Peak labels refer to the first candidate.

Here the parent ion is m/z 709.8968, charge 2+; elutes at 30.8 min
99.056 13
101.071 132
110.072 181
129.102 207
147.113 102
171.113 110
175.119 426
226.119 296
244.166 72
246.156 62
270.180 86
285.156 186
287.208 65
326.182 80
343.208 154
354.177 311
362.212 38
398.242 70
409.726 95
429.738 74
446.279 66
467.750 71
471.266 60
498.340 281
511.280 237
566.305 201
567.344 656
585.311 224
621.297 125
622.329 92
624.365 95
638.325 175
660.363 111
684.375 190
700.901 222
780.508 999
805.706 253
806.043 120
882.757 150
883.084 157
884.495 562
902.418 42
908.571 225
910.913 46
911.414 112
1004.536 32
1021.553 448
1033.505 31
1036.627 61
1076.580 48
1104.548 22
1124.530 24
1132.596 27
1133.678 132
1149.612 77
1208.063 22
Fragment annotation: 175.119 -> y1, 246.156 -> y2, 343.208 -> y3, 471.266 -> y4, 585.311 -> y5, 684.375 -> y6, 884.495 -> y8, 1021.553 -> y9, 511.280 -> y9 2+, 1149.612 -> y10, 660.363 -> y12 2+, 270.180 -> b3, 398.242 -> b4, 622.329 -> b6, 1076.580 -> b10, 326.182 -> y3-NH3, 1004.536 -> y9-NH3, 566.305 -> y10-H2O 2+, 129.102 -> a2, 171.113 -> int GI, 226.119 -> int QP, 101.071 -> imm Q, 110.072 -> imm H
Call: VGIQHSLVNQPAR
Probability: 99%
PTMs: none
Error: +0.0 ppm
Backbone bonds with an ion: 11 of 12
Precursor neutral mass: 1417.779 Da

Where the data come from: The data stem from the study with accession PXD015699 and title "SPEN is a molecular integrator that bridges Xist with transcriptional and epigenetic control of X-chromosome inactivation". Origin (species): Mus musculus. Enzyme: trypsin. The spectra come from Q Exactive HF-X, and fragmentation was by HCD.